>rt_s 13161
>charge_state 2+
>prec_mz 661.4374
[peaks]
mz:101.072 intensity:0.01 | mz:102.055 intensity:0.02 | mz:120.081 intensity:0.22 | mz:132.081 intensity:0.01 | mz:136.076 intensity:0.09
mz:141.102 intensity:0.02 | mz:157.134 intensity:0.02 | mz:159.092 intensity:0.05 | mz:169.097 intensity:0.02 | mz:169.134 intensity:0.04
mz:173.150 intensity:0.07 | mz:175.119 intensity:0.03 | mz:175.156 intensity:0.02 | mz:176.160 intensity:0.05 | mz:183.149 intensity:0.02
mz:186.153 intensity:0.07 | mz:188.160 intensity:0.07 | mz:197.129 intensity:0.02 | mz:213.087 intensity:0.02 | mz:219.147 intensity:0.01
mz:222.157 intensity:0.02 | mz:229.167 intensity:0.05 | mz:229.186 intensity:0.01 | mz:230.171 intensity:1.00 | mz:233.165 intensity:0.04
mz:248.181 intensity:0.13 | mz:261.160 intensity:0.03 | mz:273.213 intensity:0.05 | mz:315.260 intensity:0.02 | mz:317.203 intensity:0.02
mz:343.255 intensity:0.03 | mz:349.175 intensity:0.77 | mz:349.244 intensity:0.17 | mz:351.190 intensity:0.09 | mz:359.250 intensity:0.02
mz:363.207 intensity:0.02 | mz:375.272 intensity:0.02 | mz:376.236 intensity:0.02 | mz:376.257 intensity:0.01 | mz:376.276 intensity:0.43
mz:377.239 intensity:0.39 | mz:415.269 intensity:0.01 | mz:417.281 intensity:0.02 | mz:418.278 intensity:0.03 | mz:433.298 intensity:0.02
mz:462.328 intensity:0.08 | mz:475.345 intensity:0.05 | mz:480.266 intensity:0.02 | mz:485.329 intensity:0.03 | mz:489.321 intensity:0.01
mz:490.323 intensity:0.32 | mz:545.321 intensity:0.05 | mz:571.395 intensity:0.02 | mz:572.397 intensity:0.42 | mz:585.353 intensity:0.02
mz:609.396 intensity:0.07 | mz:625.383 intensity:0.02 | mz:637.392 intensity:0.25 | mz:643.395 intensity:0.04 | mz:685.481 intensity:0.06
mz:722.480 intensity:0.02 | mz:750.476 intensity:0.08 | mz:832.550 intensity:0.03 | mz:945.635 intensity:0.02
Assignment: (+229.16)-FLFLPVK(+229.16)
Estimated probability: 0.99
Modified residues: a TMT 6/10/11-plex tag on the N-terminus and a TMT 6/10/11-plex tag on K7; Chemical formula: C62[13C]8H110N10[15N]2O12; Calculated mass: 1320.8575 Da; Precursor error: +2.1 ppm; Matched intensity: 63%; Bonds covered: 6 of 6; From protein: Pyruvate dehydrogenase E1, alpha subunit (EHUX00137_LOCUS46395, R1B9S2); Location: 635-641; Organism: Emiliania huxleyi; Specificity: one end was not made by the enzyme
Annotation: 120.08: imm(F), 169.13: PV-CO internal, 197.13: PV internal, 230.17: cleaved tag, 233.17: LF-CO internal, 261.16: LF internal, 349.24: a1, 359.25: y1-NH3, 376.28: y1, 377.24: b1, 462.33: a2, 475.35: y2, 490.32: b2, 572.40: y3, 609.40: a3, 637.39: b3, 685.48: y4, 722.48: a4, 750.48: b4, 832.55: y5, 945.64: y6

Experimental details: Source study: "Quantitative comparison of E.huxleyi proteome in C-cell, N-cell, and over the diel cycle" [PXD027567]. Sample source (organism): Emiliania huxleyi. Proteins were cut into peptides with trypsin. Measured on Q Exactive HF (HCD).